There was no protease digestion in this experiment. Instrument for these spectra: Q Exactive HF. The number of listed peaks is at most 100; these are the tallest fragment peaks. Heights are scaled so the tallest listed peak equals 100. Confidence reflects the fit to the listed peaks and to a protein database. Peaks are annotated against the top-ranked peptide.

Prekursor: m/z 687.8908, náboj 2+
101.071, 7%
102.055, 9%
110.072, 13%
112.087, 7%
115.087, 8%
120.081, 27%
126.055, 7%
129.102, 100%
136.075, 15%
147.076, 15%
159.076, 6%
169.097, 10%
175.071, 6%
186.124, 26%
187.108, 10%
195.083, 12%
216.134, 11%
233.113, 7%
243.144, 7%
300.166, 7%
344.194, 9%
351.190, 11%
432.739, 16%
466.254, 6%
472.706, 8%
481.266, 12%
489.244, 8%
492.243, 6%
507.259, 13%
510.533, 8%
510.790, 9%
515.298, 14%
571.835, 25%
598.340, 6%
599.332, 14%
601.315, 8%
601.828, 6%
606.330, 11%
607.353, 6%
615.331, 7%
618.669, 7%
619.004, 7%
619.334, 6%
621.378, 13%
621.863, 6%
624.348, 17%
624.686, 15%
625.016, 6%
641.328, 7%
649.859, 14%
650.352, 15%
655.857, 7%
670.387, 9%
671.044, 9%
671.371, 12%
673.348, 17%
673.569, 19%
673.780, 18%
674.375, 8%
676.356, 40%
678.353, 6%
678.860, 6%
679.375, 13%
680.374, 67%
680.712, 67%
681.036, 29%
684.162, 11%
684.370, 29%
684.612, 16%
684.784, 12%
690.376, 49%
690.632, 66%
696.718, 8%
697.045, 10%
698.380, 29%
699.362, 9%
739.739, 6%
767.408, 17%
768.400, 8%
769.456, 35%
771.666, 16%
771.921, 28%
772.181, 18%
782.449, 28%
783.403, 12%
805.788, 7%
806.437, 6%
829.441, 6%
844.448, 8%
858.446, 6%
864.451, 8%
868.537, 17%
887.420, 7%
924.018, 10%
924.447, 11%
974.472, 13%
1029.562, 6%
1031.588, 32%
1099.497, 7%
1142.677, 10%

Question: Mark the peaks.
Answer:
  233.113 y2
  769.456 y7
  868.537 y8
  1031.588 y9
  159.076 b2
  344.194 b4
  507.259 b5
  606.330 b6
  1029.562 b10
  515.298 b10^2
  1142.677 b11
  571.835 b11^2
  621.378 b12^2
  489.244 b5-H2O
  679.375 parent-NH3^2
  112.087 R-NH3 immonium
  136.075 Y immonium

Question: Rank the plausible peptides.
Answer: TGGKYVPRAVLVD
Est. probability: 99%

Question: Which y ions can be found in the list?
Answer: y2, y7, y8 and y9.

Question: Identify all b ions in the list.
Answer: b2, b4, b5, b6, b10, b11 and b12.